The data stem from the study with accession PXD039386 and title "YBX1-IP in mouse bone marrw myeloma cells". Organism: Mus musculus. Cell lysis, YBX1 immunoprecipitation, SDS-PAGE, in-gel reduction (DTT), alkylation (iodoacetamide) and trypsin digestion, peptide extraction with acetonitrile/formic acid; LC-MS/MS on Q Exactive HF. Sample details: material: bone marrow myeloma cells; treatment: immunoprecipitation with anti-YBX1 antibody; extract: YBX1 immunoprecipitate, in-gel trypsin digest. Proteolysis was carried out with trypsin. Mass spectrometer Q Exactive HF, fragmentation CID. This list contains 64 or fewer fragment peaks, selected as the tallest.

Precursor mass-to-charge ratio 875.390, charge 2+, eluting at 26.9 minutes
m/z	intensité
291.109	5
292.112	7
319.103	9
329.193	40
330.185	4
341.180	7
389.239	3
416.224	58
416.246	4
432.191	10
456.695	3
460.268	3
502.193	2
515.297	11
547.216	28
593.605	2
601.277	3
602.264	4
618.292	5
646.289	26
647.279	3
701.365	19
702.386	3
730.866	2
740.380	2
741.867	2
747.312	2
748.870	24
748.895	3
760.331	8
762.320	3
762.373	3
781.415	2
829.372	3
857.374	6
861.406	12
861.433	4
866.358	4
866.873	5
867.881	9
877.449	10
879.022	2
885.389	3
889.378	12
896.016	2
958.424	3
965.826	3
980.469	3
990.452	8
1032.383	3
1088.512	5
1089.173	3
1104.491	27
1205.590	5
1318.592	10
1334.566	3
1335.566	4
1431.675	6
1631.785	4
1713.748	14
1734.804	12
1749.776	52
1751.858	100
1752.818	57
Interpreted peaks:
- 329.19: y(3)
- 416.22: y(4)
- 515.30: y(5)
- 701.37: y(6)
- 861.41: y(7)
- 990.45: y(8)
- 1104.49: y(9)
- 1318.59: y(11)
- 1431.68: y(12)
- 319.10: b(2)
- 432.19: b(3)
- 547.22: b(4)
- 646.29: b(5)
- 760.33: b(6)
- 889.38: b(7)
- 1334.57: b(10)
- 1032.38: b(8)-17
- 291.11: a(2)
- 618.29: a(5)
- 866.87: precursor-17^2+
- 1749.78: precursor
- 1335.57: b(10) isotope
Ranked matches:
- [Carbamidomethyl]-TC[Carbamidomethyl]IDVNEC[Carbamidomethyl]WVSPGR (prob. 0.90)
Theoretical neutral mass: 1748.7610 Da
Precursor neutral mass: 1748.765 Da
Order taken from the database: T1-C2, P12-R14